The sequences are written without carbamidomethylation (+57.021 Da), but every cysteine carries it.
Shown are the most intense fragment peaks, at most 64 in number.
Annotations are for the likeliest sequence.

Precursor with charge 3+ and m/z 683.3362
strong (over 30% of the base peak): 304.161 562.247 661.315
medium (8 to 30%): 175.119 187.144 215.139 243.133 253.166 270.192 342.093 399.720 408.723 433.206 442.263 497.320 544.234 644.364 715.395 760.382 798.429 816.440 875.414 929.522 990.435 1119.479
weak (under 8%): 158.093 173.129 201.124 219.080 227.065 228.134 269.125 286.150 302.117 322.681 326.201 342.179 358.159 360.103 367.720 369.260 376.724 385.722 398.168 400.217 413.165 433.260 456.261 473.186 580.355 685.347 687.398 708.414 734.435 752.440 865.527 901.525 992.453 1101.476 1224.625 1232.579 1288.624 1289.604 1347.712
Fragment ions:
158.093	y1-NH3
175.119	y1
187.144	internal TL-CO
215.139	internal TL
219.080	internal M[Oxidation]A
228.134	internal VQ
243.133	internal LE
253.166	b2-NH3
270.192	b2
286.150	y2-H2O
304.161	y2
322.681	b5++
342.093	internal EDD-H2O
358.159	internal LED
360.103	internal EDD
369.260	b3
399.720	b7-H2O++
408.723	b7++
433.206	y3
456.261	b8-H2O++
473.186	internal LEDD
497.320	b4
544.234	y4-H2O
562.247	y4
580.355	b5-CH4SO
661.315	y5
685.347	b12-H2O++
687.398	a6
715.395	b6
752.440	b7-CH4SO
760.382	y6
798.429	b7-H2O
816.440	b7
865.527	b8-CH4SO
875.414	y7
901.525	a8
929.522	b8
990.435	y8
1101.476	y9-H2O
1119.479	y9
1224.625	b11-CH4SO
1232.579	y10
1288.624	b11
Proposed sequence: LRVQM[Oxidation]ATLEDDVVEEER (very high)
Mods: oxidation on M5
Elemental formula: C84H142N24O33S
Mass error: -1.2 ppm
Cleavages seen: 15 of 16
Taxon: Homo sapiens

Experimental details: The biological source of the sample is Homo sapiens. Proteins were digested with trypsin. These are HCD spectra.